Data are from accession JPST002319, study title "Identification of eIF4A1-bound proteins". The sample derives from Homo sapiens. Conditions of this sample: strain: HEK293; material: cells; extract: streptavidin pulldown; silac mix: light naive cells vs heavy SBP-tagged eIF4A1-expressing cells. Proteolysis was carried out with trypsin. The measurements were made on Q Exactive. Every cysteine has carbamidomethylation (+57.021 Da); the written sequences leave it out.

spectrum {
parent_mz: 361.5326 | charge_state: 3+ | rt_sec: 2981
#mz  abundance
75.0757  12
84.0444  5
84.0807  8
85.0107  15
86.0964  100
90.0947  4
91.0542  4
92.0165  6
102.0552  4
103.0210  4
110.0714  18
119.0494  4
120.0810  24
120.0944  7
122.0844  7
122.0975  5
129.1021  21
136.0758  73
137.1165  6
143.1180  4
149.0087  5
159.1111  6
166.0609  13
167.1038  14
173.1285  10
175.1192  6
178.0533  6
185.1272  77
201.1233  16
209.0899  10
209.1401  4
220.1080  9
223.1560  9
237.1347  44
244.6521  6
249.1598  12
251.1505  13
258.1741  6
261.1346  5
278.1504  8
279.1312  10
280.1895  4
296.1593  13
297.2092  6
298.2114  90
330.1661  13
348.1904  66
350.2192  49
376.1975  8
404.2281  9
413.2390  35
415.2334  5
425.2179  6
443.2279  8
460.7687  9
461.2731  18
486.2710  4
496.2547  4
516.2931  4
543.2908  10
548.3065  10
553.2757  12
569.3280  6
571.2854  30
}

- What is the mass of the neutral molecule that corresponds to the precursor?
  1081.576 Da, found by subtracting 1.00728 from the m/z and multiplying the difference by 3.

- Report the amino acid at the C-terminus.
  Arginine, R.

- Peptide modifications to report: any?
  Yes. Mods: a heavy SILAC label on R2 and a heavy SILAC label on R9.

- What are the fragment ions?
  185.1272 = y1, 298.2114 = y2, 413.2390 = y3, 569.3280 = y5, 296.1593 = b2, 443.2279 = b3, 571.2854 = b5, 278.1504 = b2-H2O, 279.1312 = b2-NH3, 425.2179 = b3-H2O, 496.2547 = b4-H2O, 553.2757 = b5-H2O, 102.0552 = a1, 415.2334 = a3, 543.2908 = a5, 84.0444 = immonium E-H2O, 86.0964 = immonium L/I, 120.0810 = immonium F

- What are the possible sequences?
  ER[Label:13C(6)15N(4)]FAGVDIR[Label:13C(6)15N(4)], confident, 99%

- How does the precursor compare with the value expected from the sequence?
  The calculated m/z equals 361.5334; accordingly, the error equals -2.2 ppm.

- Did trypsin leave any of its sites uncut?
  No.